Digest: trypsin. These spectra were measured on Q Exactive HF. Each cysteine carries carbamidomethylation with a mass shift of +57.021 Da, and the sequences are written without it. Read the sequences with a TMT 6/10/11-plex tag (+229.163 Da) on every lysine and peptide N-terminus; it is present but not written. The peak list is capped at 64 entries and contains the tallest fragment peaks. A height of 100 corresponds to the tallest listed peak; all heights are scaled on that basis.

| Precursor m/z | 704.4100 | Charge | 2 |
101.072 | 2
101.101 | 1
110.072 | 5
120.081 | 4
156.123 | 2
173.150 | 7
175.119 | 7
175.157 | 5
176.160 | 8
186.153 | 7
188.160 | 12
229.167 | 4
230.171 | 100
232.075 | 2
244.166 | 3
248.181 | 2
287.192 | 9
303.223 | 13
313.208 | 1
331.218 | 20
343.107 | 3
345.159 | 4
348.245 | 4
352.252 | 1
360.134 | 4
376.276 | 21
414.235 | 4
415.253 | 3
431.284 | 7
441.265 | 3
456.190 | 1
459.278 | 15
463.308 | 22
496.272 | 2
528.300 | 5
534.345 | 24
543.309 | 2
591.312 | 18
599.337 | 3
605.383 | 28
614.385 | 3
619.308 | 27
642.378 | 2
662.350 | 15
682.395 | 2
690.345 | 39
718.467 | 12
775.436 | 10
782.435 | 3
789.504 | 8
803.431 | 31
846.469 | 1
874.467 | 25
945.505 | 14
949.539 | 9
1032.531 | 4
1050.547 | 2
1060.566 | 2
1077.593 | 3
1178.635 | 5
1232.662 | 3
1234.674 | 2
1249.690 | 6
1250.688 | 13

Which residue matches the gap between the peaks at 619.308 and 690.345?
Measured gap 71.037 versus residue mass 71.037: a match to alanine (A).

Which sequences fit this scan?
TQCALAASK
Match probability: 99%

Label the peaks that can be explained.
[(376.276, "y1"), (463.308, "y2"), (534.345, "y3"), (605.383, "y4"), (718.467, "y5"), (789.504, "y6"), (949.539, "y7"), (1077.593, "y8"), (331.218, "b1"), (459.278, "b2"), (619.308, "b3"), (690.345, "b4"), (803.431, "b5"), (874.467, "b6"), (945.505, "b7"), (1032.531, "b8"), (1060.566, "y8-NH3"), (441.265, "b2-H2O"), (303.223, "a1"), (431.284, "a2"), (591.312, "a3"), (662.350, "a4"), (775.436, "a5"), (846.469, "a6"), (232.075, "int. CA"), (345.159, "int. CAL"), (360.134, "int. QCA"), (101.072, "immonium Q"), (230.171, "cleaved tag")]

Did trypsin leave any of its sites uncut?
Missed sites: 0.